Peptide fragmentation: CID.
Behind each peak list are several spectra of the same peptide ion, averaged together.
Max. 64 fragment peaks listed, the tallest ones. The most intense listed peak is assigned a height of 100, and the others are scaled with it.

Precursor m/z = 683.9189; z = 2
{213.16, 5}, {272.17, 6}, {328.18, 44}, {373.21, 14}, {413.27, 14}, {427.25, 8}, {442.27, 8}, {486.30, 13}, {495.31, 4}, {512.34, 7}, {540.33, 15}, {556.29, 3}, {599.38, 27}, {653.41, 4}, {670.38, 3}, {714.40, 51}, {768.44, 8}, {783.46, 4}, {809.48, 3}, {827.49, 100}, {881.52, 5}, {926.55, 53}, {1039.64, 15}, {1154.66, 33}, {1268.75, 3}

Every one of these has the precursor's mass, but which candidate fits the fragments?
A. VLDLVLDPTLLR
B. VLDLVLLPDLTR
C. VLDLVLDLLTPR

Result: C, VLDLVLDLLTPR. b and y ions matched: 11 for A, 9 for B and 15 for C.

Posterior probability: 0.99
Matched peaks: 272.17: y2; 373.21: y3; 486.30: y4; 599.38: y5; 714.40: y6; 827.49: y7; 926.55: y8; 1039.64: y9; 1154.66: y10; 213.16: b2; 328.18: b3; 540.33: b5; 653.41: b6; 768.44: b7; 881.52: b8; 809.48: y7-H2O; 512.34: a5